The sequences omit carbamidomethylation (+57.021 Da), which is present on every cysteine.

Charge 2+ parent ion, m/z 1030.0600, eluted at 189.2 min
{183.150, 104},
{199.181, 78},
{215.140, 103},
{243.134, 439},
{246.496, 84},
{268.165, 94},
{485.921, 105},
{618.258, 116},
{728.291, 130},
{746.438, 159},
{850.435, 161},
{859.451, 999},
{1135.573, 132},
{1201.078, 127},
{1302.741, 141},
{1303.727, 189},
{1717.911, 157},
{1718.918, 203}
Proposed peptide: ELVPNGFSDQLLSALTNLK
Reliability: 60%
Precursor neutral mass: 2058.105 Da
Peaks accounted for: 215.140 (a2); 243.134 (b2); 746.438 (y7); 859.451 (y16^2+); 1302.741 (y12); 1717.911 (y16); 1718.918 (y16 M+1)

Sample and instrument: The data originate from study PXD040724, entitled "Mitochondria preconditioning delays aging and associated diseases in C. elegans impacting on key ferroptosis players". Organism(s): Caenorhabditis elegans. Conditions of this sample: material: whole worms; extract: tryptic digest of worm lysate. Protein digestion was performed with trypsin. Instrument of acquisition: Q Exactive.